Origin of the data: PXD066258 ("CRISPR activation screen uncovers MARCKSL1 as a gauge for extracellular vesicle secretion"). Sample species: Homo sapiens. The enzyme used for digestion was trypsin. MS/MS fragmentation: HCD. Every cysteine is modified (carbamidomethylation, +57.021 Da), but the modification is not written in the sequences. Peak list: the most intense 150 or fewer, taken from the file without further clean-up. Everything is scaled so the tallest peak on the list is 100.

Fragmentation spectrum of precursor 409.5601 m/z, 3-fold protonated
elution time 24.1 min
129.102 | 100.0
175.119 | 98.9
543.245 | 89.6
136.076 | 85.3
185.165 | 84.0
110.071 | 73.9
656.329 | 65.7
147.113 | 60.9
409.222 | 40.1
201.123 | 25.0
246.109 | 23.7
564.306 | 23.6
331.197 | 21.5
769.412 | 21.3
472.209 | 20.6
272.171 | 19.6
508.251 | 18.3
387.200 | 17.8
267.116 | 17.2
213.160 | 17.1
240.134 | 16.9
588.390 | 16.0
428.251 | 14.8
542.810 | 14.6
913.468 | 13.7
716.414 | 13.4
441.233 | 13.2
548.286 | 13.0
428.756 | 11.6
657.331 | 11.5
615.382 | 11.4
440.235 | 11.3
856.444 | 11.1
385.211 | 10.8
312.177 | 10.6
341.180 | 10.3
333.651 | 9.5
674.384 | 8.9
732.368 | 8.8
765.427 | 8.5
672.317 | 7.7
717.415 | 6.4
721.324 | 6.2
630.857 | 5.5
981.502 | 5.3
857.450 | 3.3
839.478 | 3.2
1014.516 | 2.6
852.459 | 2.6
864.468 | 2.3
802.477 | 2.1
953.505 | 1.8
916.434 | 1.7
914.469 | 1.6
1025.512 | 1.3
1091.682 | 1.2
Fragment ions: 175.119 = y1 | 312.177 = y2 | 472.209 = y3 | 543.245 = y4 | 656.329 = y5 | 769.412 = y6 | 385.211 = y6^2+ | 856.444 = y7 | 913.468 = y8 | 1014.516 = y9 | 213.160 = b2 | 548.286 = y10-18^2+ | 185.165 = a2 | 201.123 = internal-VT | 246.109 = internal-TGS | 110.071 = imm H | 657.331 = y5 iso1 | 857.450 = y7 iso1 | 914.469 = y8 iso1
Proposed sequence: LVTGSLIACHR
Assignment confidence: 99%
Modified residues: only the fixed ones
Chemical formula: C52H91N17O15S
Calculated monoisotopic mass: 1225.6601 Da
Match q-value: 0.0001
Precursor neutral mass: 1225.658 Da
Stretches of unproven order: L1-V2